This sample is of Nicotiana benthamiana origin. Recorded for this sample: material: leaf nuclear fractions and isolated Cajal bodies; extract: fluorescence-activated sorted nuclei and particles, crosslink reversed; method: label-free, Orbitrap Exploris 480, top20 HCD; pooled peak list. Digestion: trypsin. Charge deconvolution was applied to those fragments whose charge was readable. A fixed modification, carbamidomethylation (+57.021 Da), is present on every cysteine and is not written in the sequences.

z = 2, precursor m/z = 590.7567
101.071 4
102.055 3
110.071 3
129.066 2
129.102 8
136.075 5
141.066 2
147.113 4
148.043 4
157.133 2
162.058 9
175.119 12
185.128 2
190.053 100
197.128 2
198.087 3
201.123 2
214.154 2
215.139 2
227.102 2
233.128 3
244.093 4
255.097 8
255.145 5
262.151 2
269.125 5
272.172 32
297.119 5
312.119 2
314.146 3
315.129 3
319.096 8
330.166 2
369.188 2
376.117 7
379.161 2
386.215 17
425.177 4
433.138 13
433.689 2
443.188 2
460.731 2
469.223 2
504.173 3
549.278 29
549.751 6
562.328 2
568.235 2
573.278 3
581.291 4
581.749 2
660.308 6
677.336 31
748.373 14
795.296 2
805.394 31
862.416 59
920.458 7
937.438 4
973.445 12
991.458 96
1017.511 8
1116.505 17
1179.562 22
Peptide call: [Acetyl]-M[Oxidation]EGGAQYNPR (confident)
Mods: acetylation on the N-terminus and oxidation on M1
Mass error: +0.8 ppm
Explained intensity: 79%
Cleavages seen: 9 of 9
Order taken from the database: none
Ion assignments:
- imm. Q, 101.07
- imm. E, 102.06
- internal-GA, 129.07
- imm. Y, 136.08
- a1, 162.06
- y1, 175.12
- b1, 190.05
- internal-EGG, 244.09
- b2-CH4SO, 255.10
- y2-NH3, 255.15
- y2, 272.17
- b3-CH4SO, 312.12
- internal-GGAQ, 314.15
- internal-EGGA, 315.13
- b2, 319.10
- y3-NH3, 369.19
- b3, 376.12
- y3, 386.22
- b4, 433.14
- b5, 504.17
- y4, 549.28
- b6-CH4SO, 568.24
- precursor-H2O++, 581.75
- y5-NH3, 660.31
- y5, 677.34
- y6, 748.37
- b7, 795.30
- y7, 805.39
- y8, 862.42
- y9-H2O, 973.45
- y9, 991.46